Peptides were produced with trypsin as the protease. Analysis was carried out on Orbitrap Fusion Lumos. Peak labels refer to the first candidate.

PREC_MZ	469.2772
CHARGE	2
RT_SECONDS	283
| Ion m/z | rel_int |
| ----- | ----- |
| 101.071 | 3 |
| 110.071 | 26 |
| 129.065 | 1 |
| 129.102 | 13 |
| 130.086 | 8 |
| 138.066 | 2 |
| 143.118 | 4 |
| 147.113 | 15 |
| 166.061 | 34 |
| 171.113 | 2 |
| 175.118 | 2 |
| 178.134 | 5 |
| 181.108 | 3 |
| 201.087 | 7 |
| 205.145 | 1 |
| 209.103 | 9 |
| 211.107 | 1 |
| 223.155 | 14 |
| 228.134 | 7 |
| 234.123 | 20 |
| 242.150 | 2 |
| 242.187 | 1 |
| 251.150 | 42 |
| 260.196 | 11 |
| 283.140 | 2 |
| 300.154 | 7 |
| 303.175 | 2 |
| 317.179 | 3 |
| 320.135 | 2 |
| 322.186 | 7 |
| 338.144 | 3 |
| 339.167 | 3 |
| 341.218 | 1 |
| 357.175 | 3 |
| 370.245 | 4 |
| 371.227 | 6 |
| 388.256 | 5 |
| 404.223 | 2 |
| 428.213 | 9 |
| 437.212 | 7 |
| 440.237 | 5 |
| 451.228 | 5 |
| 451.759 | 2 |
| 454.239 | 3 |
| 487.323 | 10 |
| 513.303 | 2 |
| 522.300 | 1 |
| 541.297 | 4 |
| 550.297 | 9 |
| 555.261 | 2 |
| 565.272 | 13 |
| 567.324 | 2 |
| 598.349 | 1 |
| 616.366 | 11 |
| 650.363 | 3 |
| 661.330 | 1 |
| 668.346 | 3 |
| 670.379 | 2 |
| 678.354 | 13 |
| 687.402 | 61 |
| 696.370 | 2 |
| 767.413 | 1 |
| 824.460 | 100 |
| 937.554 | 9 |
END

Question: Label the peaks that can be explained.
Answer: 147.113: y1, 260.196: y2, 388.256: y3, 487.323: y4, 616.366: y5, 687.402: y6, 824.460: y7, 251.150: b2, 322.186: b3, 451.228: b4, 550.297: b5, 678.354: b6, 129.102: y1-H2O, 130.086: y1-NH3, 242.187: y2-H2O, 370.245: y3-H2O, 371.227: y3-NH3, 598.349: y5-H2O, 670.379: y6-NH3, 404.223: y7-NH3^2, 661.330: b6-NH3, 223.155: a2, 522.300: a5, 650.363: a6, 181.108: int HA-CO, 201.087: int AE, 209.103: int HA, 228.134: int VQ, 242.150: int QL, 300.154: int AEV, 320.135: int HAE-H2O, 338.144: int HAE, 339.167: int EVQ-H2O, 341.218: int VQL, 357.175: int EVQ, 428.213: int AEVQ, 437.212: int HAEV, 101.071: immonium Q, 110.071: immonium H

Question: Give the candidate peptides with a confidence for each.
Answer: IHAEVQLK
Confidence in the match: 99%
Looks chimeric with: GLVLDHGAR/2 at m/z 469.26, with 171.113: b2, 175.118: y1, 303.175: y3, 440.237: y4, 555.261: y5, 668.346: y6, 767.413: y7